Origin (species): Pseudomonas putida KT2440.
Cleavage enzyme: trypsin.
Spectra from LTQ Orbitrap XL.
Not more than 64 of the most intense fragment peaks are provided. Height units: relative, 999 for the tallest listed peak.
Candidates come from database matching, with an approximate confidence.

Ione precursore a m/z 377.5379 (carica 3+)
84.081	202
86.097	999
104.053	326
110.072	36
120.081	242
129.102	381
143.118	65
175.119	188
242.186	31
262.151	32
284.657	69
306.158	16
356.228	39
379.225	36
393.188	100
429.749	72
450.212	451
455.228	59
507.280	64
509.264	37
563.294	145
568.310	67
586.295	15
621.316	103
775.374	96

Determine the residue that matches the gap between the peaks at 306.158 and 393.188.
The gap comes to 87.030. The residue that fits is serine (S), residue mass 87.032.

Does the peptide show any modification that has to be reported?
Negative.

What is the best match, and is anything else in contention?
IKNPDLGSMR
Certainty: 99%

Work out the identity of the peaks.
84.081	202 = K-NH3 immonium
86.097	999 = L/I immonium
104.053	326 = M immonium
110.072	36 = unassigned
120.081	242 = unassigned
129.102	381 = unassigned
143.118	65 = unassigned
175.119	188 = y1+
242.186	31 = b2+
262.151	32 = unassigned
284.657	69 = b5++
306.158	16 = y2+
356.228	39 = b3+
379.225	36 = unassigned
393.188	100 = y3+
429.749	72 = unassigned
450.212	451 = y4+
455.228	59 = unassigned
507.280	64 = unassigned
509.264	37 = y9++
563.294	145 = y5+
568.310	67 = b5+
586.295	15 = unassigned
621.316	103 = unassigned
775.374	96 = y7+